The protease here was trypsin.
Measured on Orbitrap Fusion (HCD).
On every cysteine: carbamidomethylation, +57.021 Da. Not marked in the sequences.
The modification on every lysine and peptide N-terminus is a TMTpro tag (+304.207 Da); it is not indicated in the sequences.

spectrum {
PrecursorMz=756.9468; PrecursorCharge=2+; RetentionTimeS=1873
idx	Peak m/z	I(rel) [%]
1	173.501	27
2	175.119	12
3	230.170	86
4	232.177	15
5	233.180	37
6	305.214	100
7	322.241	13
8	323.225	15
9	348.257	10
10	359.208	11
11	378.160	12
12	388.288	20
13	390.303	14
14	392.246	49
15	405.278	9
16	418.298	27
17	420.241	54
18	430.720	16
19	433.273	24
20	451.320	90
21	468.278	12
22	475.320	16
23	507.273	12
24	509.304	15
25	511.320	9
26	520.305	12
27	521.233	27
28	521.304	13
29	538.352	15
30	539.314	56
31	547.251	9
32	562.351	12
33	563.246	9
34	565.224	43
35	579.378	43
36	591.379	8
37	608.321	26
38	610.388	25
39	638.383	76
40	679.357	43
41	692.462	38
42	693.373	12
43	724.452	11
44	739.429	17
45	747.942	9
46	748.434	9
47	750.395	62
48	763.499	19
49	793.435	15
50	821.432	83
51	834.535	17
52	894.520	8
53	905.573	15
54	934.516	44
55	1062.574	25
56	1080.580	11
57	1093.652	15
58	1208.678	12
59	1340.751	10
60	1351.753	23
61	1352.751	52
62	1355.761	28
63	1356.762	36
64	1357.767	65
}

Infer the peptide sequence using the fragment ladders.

A neutral mass of 1511.879 Da follows from the precursor at m/z 756.9468 with charge 2+.

y series | from C-terminus | start H2O + H+ (19.018):
y1 451.320: +432.302 = K(+304.21)
y2 579.378: +128.058 = Q
y3 692.462: +113.084 = L/I
y4 763.499: +71.037 = A
y5 834.535: +71.036 = A
y6 905.573: +71.038 = A
y8 1093.652: +188.079 = tentatively G + M, or S + T, order unknown
Remainder from the last y ion to MH+: 419.23 = D with the terminal +304.21

Take a proton (1.007) as the start and read the b series from the N-terminus:
b1 420.241: +419.234 = D with the terminal +304.21
b2 507.273: +87.032 = S
b3 608.321: +101.048 = T
b4 679.357: +71.036 = A
b5 750.395: +71.038 = A
b6 821.432: +71.037 = A
b7 934.516: +113.084 = L/I
b8 1062.574: +128.058 = Q
Step from the final b ion to the whole peptide (MH+ - H2O): 432.30 = K(+304.21)

Spectrum assigned to DSTAAALQK (calc. 1511.880 Da). Caveat: nothing in these steps tells L from I.

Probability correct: 99%
What each peak is:
  305.214 cleaved tag
  392.246 a1
  420.241 b1
  451.320 y1
  507.273 b2
  562.351 y2-NH3
  579.378 y2
  608.321 b3
  679.357 b4
  692.462 y3
  747.942 precursor-H2O(2+)
  748.434 precursor-NH3(2+)
  750.395 b5
  763.499 y4
  793.435 a6
  821.432 b6
  834.535 y5
  905.573 y6
  934.516 b7
  1062.574 b8
  1093.652 y8